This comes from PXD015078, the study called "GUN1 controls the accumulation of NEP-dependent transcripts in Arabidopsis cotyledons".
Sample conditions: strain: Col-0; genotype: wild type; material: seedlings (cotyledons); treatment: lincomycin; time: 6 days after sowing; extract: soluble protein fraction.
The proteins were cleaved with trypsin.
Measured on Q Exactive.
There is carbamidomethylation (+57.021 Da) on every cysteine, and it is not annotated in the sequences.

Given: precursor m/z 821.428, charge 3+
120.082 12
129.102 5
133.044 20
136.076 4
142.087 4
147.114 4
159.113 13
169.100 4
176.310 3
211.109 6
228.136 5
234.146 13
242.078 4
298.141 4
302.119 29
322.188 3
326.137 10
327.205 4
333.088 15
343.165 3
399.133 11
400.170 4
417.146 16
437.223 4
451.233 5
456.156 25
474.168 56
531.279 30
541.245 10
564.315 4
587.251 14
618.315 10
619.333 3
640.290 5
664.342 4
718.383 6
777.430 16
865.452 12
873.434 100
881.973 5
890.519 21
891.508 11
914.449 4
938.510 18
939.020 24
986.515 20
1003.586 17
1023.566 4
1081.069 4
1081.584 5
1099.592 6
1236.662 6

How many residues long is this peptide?
A total of 23 residues.

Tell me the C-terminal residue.
Lysine, written K.

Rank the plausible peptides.
[+27.9949]-ICDGILNVLEAHLIPSASPAESK, probability 90%

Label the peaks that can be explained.
m/z 129.102: y1-H2O
m/z 133.044: Imm-C(cam)
m/z 142.087: b1
m/z 147.114: y1
m/z 228.136: int(LN)
m/z 234.146: y2
m/z 298.141: int(PAE)
m/z 302.119: b2
m/z 322.188: int(AHL)
m/z 327.205: int(LNV)
m/z 333.088: int(CDG)
m/z 343.165: int(PSAS)
m/z 399.133: b3-H2O
m/z 417.146: b3
m/z 437.223: y9²⁺
m/z 451.233: int(LEAH)
m/z 456.156: b4-H2O
m/z 474.168: b4
m/z 531.279: y5
m/z 587.251: b5
m/z 618.315: y6
m/z 873.434: y9
m/z 881.973: y17²⁺
m/z 938.510: y18²⁺
m/z 939.020: y18²⁺ iso1
m/z 986.515: y10
m/z 1023.566: y20²⁺
m/z 1081.069: y21²⁺
m/z 1081.584: y11-H2O
m/z 1099.592: y11
m/z 1236.662: y12

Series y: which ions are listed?
y1, y2, y5, y6, y9, y10, y11, y12, y17, y18, y20 and y21.

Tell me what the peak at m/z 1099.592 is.
m/z 1099.592 is labelled y11, which refers to the last 11 residues (LIPSASPAESK), charge 1+.

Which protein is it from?
14-3-3-like protein GF14 psi (GRF3, P42644), residues 98 to 120; number of other genes with the same peptide: 1.

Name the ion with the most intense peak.
Ion: y9. m/z: 873.434. Corresponds to the last 9 residues (PSASPAESK), charge 1+.